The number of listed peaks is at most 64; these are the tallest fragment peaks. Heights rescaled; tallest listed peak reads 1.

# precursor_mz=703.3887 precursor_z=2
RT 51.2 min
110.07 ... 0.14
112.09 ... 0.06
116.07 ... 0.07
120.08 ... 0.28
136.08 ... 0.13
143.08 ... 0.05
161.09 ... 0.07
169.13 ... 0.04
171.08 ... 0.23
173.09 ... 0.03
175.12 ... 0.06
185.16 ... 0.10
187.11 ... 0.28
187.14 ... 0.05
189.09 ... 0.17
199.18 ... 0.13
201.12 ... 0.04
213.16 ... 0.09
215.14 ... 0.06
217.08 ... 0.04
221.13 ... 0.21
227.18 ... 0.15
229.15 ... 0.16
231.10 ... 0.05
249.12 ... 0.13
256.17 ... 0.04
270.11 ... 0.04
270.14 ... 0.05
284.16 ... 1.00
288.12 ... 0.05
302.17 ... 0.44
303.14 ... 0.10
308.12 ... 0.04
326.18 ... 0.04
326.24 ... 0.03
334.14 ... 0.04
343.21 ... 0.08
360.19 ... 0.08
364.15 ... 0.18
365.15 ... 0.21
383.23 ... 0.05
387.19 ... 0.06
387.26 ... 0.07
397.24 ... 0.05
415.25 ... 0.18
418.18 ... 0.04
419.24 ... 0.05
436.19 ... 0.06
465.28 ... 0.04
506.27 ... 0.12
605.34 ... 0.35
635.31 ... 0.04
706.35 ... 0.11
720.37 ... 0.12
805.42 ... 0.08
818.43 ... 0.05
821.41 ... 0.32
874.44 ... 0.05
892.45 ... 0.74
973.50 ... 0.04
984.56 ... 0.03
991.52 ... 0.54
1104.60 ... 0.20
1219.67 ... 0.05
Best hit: STLLVATDVYRPA - 0.99
Molecular formula: C63H104N16O20
Theoretical neutral mass: 1404.7613 Da
Bond coverage: 10 of 12
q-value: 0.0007
Measured neutral mass: 1404.763 Da
Termini: one end was not made by the enzyme
Order not fixed by the main ion series: S1-T2, P12-A13
Marked peaks: 112.09 (immonium R-NH3), 136.08 (immonium Y), 161.09 (a(2)), 171.08 (b(2)-H2O), 173.09 (int AT), 185.16 (int LV-CO), 187.11 (y(2)), 187.14 (int TL-CO), 189.09 (b(2)), 199.18 (int LL-CO), 213.16 (int LV), 215.14 (int TL), 217.08 (int TD), 227.18 (int LL), 270.11 (int ATD-H2O), 284.16 (b(3)-H2O), 288.12 (int ATD), 302.17 (b(3)), 326.18 (y(3)-NH3), 326.24 (int LLV), 343.21 (y(3)), 387.19 (int VATD), 387.26 (a(4)), 397.24 (b(4)-H2O), 415.25 (b(4)), 419.24 (int VYR), 506.27 (y(4)), 605.34 (y(5)), 720.37 (y(6)), 821.41 (y(7)), 874.44 (y(8)-H2O), 892.45 (y(8)), 973.50 (y(9)-H2O), 991.52 (y(9)), 1104.60 (y(10)), 1219.67 (b(11))

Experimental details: Material from Synechococcus elongatus PCC 7942 = FACHB-805 was analysed. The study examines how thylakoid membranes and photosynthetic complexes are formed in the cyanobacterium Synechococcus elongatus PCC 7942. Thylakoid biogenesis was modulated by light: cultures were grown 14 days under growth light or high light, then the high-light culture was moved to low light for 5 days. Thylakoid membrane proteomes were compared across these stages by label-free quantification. Isolated thylakoid membranes digested in-solution with trypsin (Rapigest, ammonium bicarbonate), C18 StageTip desalting; nanoLC-MS/MS on a Q Exactive in data-dependent top-10 mode; label-free quantification in Progenesis QI. Experimental condition: strain: PCC 7942; material: isolated thylakoid membranes; genotype: wild type; medium: BG11; treatment: growth light (40 µmol photons m-2 s-1); time: 14 days. For digestion, trypsin was used. Acquisition was done on Q Exactive.